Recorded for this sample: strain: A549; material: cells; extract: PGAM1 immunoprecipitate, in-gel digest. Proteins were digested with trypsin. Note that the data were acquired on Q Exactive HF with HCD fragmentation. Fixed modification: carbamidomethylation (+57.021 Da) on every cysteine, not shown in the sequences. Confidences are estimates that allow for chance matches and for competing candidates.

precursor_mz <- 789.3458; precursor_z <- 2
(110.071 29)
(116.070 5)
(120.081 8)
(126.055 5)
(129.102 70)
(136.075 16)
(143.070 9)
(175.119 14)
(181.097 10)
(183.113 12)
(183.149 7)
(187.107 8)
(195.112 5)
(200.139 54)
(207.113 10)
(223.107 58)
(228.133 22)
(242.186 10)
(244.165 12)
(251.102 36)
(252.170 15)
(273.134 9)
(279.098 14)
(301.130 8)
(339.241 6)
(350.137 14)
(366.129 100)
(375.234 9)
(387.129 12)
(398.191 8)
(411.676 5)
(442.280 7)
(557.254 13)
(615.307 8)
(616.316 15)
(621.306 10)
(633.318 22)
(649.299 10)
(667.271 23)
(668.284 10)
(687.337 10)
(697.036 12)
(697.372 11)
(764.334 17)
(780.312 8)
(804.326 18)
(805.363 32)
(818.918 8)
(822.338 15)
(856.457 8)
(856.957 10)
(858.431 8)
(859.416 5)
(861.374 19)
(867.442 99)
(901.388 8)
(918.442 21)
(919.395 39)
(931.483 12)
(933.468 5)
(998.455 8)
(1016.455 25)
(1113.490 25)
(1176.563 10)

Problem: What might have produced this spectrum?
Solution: SYDVPPPPMEPDHP
Estimated probability: 0.99

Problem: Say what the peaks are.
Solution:
- imm H, 110.071
- y1, 116.070
- imm Y, 136.075
- a2, 223.107
- b2, 251.102
- b3, 366.129
- y7²⁺, 411.676
- y10²⁺, 557.254
- int PPPPME, 649.299
- int PPMEPD, 667.271
- y7-H2O, 804.326
- y7, 822.338
- y8-H2O, 901.388
- y8, 919.395
- y9, 1016.455
- b10, 1113.490

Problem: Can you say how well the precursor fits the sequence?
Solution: m/z (calc) = 789.3507; error = -6.2 ppm.

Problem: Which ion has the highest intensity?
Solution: The peak at m/z 366.129 belongs to b3, i.e. the first 3 residues (SYD), charge 1+.

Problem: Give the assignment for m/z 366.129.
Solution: For m/z 366.129, the assignment is b3: the first 3 residues (SYD), charge 1+.

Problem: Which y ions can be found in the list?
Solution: y1, y7, y8, y9 and y10.